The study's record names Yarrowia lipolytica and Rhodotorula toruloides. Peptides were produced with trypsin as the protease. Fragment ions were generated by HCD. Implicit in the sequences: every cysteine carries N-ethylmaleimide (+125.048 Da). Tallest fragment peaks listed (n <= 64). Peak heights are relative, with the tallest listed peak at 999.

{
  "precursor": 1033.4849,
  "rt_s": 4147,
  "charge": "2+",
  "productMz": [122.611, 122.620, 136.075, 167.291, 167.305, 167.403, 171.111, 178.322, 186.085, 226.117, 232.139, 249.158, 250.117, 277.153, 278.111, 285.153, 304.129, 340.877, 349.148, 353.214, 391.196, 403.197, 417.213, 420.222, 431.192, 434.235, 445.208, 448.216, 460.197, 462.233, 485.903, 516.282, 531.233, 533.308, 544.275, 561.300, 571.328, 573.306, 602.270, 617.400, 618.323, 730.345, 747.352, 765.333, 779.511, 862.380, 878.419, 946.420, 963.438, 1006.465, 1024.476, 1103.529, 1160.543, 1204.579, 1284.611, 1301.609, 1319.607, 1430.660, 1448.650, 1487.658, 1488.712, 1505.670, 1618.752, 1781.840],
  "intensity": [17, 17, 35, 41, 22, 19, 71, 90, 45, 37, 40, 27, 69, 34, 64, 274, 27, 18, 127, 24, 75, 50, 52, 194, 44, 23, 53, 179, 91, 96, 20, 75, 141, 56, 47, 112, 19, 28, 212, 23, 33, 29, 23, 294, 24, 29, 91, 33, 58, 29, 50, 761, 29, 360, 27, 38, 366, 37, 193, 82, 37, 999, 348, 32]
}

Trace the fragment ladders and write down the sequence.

The 2+ precursor at m/z 1033.4849 corresponds to a neutral mass of 2064.955 Da.

The y ions, taken from the C-terminus, build up from water plus a proton (19.018):
y2 232.139: +213.121 = a mass that would fit G + R, or N + V
y3 460.197: +228.058 = C(+125.05)
y4 531.233: +71.036 = A
y5 602.270: +71.037 = A
y6 765.333: +163.063 = Y
y7 878.419: +113.086 = L/I
y8 1006.465: +128.046 = Q
y9 1103.529: +97.064 = P
y10 1204.579: +101.050 = T
y11 1319.607: +115.028 = D
y12 1448.650: +129.043 = E
y13 1505.670: +57.020 = G
y14 1618.752: +113.082 = L/I
How far from the last y ion to MH+? 447.21 = a gap of unknown composition

b series, read from the N-terminus, starting from a proton (1.007):
b2 171.111: +170.104 = a mass that would fit A + V, or G + L/I
b3 285.153: +114.042 = N
b4 448.216: +163.063 = Y
b5 561.300: +113.084 = L/I
b6 618.323: +57.023 = G
b8 862.380: +244.057 = a mass that would fit D + E
b9 963.438: +101.058 = T

These singly charged ions give only part of the sequence: [170.104]NYLGEDTPQLYAAC[213.121]. I and L are not distinguished.

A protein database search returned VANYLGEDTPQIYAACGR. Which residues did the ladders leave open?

VA weighs 170.106, for the gap of 170.104.
GR weighs 213.123, for the gap of 213.121.
The whole peptide comes to 2064.957 Da, against 2064.955 measured.

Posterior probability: 99%
Labelled peaks:
1505.670: y13
1103.529: y9
1319.607: y11
1204.579: y10
1618.752: y14
765.333: y6
285.153: b3
602.270: y5
420.222: a4
1448.650: y12
448.216: b4
531.233: y4
349.148: int(ANY)
561.300: b5
462.233: int(ANYL)
460.197: y3
878.419: y7
1487.658: y13-H2O
391.196: int(NYL)
171.111: b2
250.117: int(NY-CO)
278.111: int(NY)
963.438: b9
533.308: a5
1024.476: precursor-H2O++
544.275: b5-NH3
186.085: int(AN)
431.192: b4-NH3
232.139: y2
1301.609: y11-H2O
226.117: int(PQ)
136.075: imm Y
277.153: int(YL)
618.323: b6
946.420: b9-NH3
1781.840: y15
730.345: b7-NH3
1006.465: y8
862.380: b8
1284.611: b12-NH3
249.158: int(YL-CO)